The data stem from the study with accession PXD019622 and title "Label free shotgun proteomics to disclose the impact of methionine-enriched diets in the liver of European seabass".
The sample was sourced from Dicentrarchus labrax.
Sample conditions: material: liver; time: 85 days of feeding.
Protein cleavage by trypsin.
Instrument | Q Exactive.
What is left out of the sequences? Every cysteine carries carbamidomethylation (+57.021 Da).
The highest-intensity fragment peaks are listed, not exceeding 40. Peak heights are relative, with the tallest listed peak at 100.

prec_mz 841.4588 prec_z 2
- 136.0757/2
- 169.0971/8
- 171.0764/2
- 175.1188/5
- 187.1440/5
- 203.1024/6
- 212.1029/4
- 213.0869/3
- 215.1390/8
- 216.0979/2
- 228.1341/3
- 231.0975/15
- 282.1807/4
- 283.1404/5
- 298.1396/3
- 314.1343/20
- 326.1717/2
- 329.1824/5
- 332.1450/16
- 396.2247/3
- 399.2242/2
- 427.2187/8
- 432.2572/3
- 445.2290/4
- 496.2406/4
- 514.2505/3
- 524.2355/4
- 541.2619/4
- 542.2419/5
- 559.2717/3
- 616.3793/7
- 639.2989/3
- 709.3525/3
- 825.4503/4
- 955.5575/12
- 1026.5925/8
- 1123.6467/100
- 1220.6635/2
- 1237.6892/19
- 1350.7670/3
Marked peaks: 175.1188 (y1 +R); 432.2572 (y4 +AVS); 616.3793 (y6 +AL); 955.5575 (y9 +IPE); 1026.5925 (y10 +A); 1123.6467 (y11 +P); 1237.6892 (y12 +N); 1350.7670 (y13 +L); 231.0975 (b2 +TE); 332.1450 (b3 +T); 445.2290 (b4 +L); 559.2717 (b5 +N); 825.4503 (y8-NH3); 1220.6635 (y12-NH3); 213.0869 (b2-H2O); 314.1343 (b3-H2O); 427.2187 (b4-H2O); 541.2619 (b5-H2O); 542.2419 (b5-NH3); 639.2989 (b6-NH3); 709.3525 (b7-H2O); 203.1024 (a2); 169.0971 (internal-PA); 187.1440 (internal-TL-CO); 212.1029 (internal-NP); 215.1390 (internal-TL); 228.1341 (internal-LN); 282.1807 (internal-PAI); 283.1404 (internal-NPA); 298.1396 (internal-PEA); 329.1824 (internal-TLN); 396.2247 (internal-LNPA)
Top hit: TETLNPAIPEALAVSR [very strong, 99%]
Chemical formula: C73H124N20O25 | Calculated mass: 1680.9046 Da | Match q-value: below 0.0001 | Source protein: Vitellogenin domain-containing protein (apobb.1, A0A8C4GX89) | Location: 344-359 | Organism: Dicentrarchus labrax | Measured neutral mass: 1680.903 Da | Order not shown by the fragments: T1-E2, I8-E10, A11-L12, A13-S15